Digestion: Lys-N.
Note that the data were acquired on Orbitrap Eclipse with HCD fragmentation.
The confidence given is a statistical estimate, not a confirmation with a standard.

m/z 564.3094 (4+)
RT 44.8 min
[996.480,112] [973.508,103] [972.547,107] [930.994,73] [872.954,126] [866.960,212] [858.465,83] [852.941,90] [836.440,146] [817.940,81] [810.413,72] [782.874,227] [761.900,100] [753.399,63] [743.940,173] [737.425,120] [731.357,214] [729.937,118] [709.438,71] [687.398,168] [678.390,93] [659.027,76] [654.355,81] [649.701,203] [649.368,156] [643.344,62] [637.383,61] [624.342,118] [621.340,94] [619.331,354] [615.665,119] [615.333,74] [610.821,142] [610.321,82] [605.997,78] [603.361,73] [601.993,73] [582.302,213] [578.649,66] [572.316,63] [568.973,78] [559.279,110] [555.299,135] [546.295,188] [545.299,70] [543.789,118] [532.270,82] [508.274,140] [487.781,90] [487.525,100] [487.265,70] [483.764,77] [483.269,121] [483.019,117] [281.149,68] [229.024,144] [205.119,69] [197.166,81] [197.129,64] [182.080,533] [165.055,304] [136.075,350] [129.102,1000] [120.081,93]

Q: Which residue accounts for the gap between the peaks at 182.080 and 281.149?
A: Observed 99.069, residue mass 99.068, matched to valine (V).

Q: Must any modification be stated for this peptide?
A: Yes, deamidation on N7.

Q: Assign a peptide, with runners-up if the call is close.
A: KIGSTEN[Deamidated]LKHQPGGGKVQIVY, 90%

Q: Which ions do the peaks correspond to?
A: 136.075 imm Y; 182.080 y1; 281.149 y2; 545.299 b16³⁺; 546.295 b10-H2O²⁺; 555.299 b10²⁺; 610.321 b11-H2O²⁺; 610.821 b11-NH3²⁺; 619.331 b11²⁺; 731.357 b7; 753.399 b15²⁺; 858.465 b17-NH3²⁺; 866.960 b17²⁺; 930.994 b18²⁺; 972.547 b9

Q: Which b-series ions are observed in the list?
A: b7, b9, b10, b11, b15, b16, b17 and b18.

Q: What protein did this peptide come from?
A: Isoform Fetal-tau of Microtubule-associated protein tau (MAPT, P10636-2), residues 201 to 221; the same sequence is also encoded elsewhere (other genes: 3).